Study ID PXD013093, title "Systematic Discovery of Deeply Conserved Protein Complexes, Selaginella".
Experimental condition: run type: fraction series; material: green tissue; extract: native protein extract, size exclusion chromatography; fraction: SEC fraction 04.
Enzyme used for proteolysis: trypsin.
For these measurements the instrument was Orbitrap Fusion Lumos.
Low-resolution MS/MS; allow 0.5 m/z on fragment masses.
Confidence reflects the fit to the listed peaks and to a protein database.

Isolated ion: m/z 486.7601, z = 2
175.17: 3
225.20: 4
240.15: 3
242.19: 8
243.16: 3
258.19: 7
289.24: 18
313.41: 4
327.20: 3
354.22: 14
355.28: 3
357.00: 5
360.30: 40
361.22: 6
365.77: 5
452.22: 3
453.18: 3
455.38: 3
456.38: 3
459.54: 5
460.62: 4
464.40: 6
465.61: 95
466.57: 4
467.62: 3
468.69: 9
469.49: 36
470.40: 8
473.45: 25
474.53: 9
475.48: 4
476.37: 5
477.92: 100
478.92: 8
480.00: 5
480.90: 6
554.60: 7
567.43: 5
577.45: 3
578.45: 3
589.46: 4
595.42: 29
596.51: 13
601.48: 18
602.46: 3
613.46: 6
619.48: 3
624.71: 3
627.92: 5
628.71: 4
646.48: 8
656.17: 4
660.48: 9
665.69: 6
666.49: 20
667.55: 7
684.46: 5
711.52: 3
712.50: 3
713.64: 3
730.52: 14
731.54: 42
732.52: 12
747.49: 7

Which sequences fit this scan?
ELEQLANR
Confidence: secure

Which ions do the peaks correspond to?
m/z 175.17: y1
m/z 225.20: b2-H2O
m/z 289.24: y2
m/z 354.22: b3-H2O
m/z 360.30: y3
m/z 361.22: y3+i
m/z 456.38: y4-NH3
m/z 473.45: y4
m/z 474.53: y4+i
m/z 477.92: parent-H2O(2+)
m/z 595.42: b5-H2O
m/z 596.51: b5-H2O+i
m/z 601.48: y5
m/z 602.46: y5+i
m/z 613.46: b5
m/z 666.49: b6-H2O
m/z 667.55: b6-H2O+i
m/z 684.46: b6
m/z 730.52: y6

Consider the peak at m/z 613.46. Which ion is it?
m/z 613.46 is identified as b5, representing the first 5 residues (ELEQL), charge 1+.

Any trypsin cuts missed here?
Zero missed sites.